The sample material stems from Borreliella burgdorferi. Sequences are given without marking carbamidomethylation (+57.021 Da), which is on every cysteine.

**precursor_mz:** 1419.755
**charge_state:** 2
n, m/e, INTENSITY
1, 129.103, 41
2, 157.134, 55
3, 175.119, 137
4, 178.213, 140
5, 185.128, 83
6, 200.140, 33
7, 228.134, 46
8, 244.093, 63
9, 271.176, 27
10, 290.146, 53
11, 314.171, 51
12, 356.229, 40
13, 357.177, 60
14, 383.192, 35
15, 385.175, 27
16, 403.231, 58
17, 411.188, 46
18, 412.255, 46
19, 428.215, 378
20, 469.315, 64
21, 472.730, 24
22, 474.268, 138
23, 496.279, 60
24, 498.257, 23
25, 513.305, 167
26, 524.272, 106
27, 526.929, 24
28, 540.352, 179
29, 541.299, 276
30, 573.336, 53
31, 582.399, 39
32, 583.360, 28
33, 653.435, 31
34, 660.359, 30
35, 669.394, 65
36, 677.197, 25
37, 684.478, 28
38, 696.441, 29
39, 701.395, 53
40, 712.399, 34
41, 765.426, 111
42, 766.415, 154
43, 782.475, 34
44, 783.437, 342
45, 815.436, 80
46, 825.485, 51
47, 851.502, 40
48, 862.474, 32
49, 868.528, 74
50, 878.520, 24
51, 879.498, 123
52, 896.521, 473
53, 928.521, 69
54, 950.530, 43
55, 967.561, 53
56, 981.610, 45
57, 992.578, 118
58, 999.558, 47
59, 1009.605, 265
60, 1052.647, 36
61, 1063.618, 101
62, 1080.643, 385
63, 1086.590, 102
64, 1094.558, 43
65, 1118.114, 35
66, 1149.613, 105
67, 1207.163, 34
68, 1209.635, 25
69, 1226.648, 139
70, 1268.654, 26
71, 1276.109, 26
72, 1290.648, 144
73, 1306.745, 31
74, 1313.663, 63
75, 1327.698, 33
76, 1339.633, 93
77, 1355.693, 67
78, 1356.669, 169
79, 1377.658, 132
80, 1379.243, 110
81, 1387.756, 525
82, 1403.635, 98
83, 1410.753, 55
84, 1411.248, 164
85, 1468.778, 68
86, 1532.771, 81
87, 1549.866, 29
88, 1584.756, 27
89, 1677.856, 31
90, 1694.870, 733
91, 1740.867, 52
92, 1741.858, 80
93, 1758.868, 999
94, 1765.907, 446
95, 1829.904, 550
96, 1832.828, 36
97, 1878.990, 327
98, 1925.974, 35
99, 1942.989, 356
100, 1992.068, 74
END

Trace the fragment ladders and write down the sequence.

The 2+ precursor at m/z 1419.755 corresponds to a neutral mass of 2837.495 Da.

From a start of water plus a proton (19.018), the y ions read from the C-terminal end:
y1 175.119: +156.101 = R
y2 290.146: +115.027 = D
y3 403.231: +113.085 = L/I
y4 474.268: +71.037 = A
y5 573.336: +99.068 = V
y6 701.395: +128.059 = Q
y7 815.436: +114.041 = N
y8 928.521: +113.085 = L/I
y9 999.558: +71.037 = A
y10 1086.590: +87.032 = S
y12 1290.648: +204.058 = possibly G + M(+15.99)
y14 1532.771: +242.123 = possibly E + L/I, or K + N
y16 1758.868: +226.097 = possibly E + P
y17 1829.904: +71.036 = A
y18 1942.989: +113.085 = L/I
Step from the final y ion to the whole peptide (MH+): 895.51 = a gap, left open

b series, read from the N-terminus, starting from a proton (1.007):
b2 185.128: +184.121 = possibly A + L/I
b3 314.171: +129.043 = E
b4 428.215: +114.044 = N
b5 541.299: +113.084 = L/I
b6 669.394: +128.095 = K
b7 783.437: +114.043 = N
b8 896.521: +113.084 = L/I
b9 1009.605: +113.084 = L/I
b10 1080.643: +71.038 = A
b12 1306.745: +226.102 = possibly E + P

Together the steps give {184.121}ENLKNLLA{226.102}{242.123}{204.058}SALNQVALDR, with each open stretch written as its mass. L = Leu or Ile.

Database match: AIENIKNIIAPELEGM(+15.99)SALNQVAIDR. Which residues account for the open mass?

Gap 184.121 -> AI (184.121)
Gap 226.102 -> PE (226.095)
Gap 242.123 -> LE (242.127)
Gap 204.058 -> GM(+15.99) (204.057)
Whole peptide: calculated 2837.496 Da, measured 2837.495.

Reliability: firm, 99%
What each peak is: 175.119 [y1], 290.146 [y2], 403.231 [y3], 474.268 [y4], 573.336 [y5], 701.395 [y6], 815.436 [y7], 928.521 [y8], 999.558 [y9], 1086.590 [y10], 1290.648 [y12], 1532.771 [y14], 1758.868 [y16], 1829.904 [y17], 1942.989 [y18], 1149.613 [y21²⁺], 1327.698 [y24²⁺], 185.128 [b2], 314.171 [b3], 428.215 [b4], 541.299 [b5], 669.394 [b6], 783.437 [b7], 896.521 [b8], 1009.605 [b9], 1080.643 [b10], 1306.745 [b12], 1226.648 [y12-CH4SO], 1355.693 [y13-CH4SO], 1468.778 [y14-CH4SO], 1694.870 [y16-CH4SO], 1740.867 [y16-H2O], 1741.858 [y16-NH3], 1765.907 [y17-CH4SO], 1878.990 [y18-CH4SO], 1925.974 [y18-NH3], 1992.068 [y19-CH4SO], 411.188 [b4-NH3], 524.272 [b5-NH3], 765.426 [b7-H2O], 766.415 [b7-NH3], 879.498 [b8-NH3], 992.578 [b9-NH3], 1063.618 [b10-NH3], 1209.635 [b23-H2O²⁺], 157.134 [a2], 513.305 [a5], 868.528 [a8], 981.610 [a9], 1052.647 [a10], 1387.756 [prec-CH4SO²⁺], 1410.753 [prec-H2O²⁺], 1411.248 [prec-NH3²⁺], 200.140 [internal NI-CO], 228.134 [internal NI], 244.093 [internal EN], 356.229 [internal NIK], 357.177 [internal IEN], 412.255 [internal NIIA], 469.315 [internal IKNI]